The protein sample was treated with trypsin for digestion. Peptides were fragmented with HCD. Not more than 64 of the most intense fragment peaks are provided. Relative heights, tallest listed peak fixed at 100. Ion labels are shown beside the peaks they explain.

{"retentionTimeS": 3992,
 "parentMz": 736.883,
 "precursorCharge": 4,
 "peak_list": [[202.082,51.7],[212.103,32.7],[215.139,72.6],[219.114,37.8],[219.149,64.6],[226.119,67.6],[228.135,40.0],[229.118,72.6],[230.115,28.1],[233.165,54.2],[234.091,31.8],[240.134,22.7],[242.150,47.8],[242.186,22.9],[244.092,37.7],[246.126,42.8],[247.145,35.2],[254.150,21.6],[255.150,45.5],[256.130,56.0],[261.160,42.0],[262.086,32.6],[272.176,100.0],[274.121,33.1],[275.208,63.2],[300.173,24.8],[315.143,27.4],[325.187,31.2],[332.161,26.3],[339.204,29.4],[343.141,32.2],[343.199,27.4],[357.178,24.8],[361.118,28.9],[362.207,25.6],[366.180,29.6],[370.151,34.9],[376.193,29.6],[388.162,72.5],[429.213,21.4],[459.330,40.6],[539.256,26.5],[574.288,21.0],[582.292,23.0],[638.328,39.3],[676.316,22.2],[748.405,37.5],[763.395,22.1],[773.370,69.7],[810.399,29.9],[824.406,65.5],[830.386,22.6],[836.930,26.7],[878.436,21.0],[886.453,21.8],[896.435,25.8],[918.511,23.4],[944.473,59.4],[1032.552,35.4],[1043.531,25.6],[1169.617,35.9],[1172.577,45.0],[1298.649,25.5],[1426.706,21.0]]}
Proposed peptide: none found